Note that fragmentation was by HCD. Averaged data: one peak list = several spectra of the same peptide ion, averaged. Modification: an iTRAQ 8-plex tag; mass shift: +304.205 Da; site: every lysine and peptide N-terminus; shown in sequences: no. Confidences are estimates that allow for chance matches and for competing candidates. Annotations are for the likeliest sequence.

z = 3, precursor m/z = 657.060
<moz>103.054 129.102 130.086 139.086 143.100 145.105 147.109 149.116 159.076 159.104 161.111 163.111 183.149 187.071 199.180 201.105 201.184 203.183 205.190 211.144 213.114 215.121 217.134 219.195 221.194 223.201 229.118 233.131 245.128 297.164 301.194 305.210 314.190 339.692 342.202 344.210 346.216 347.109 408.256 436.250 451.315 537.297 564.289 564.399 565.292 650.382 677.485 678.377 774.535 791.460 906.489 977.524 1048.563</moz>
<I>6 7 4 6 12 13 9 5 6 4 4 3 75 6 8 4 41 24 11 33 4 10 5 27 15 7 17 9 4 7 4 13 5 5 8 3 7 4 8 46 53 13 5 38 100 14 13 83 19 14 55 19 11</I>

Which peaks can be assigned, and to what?
451.32 -> y1 | 564.40 -> y2 | 677.49 -> y3 | 774.54 -> y4 | 436.25 -> b1 | 565.29 -> b2 | 678.38 -> b3 | 791.46 -> b4 | 906.49 -> b5 | 977.52 -> b6 | 1048.56 -> b7 | 408.26 -> a1 | 537.30 -> a2 | 650.38 -> a3 | 159.08 -> internal DA-CO | 183.15 -> internal PL-CO | 187.07 -> internal DA | 211.14 -> internal PL | 217.13 -> internal FP-CO | 229.12 -> internal ID | 245.13 -> internal FP | 342.20 -> internal LID | 305.21 -> whole tag

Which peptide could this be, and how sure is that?
MELIDAAFPLLK 99%

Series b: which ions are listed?
b1, b2, b3, b4, b5, b6 and b7.

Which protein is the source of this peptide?
Malate dehydrogenase 1, cytoplasmic (MDH1, P93819), residues 56 to 67.

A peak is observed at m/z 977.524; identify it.
The peak at m/z 977.524 is assigned to b6, which represents the first 6 residues (MELIDA), charge 1+.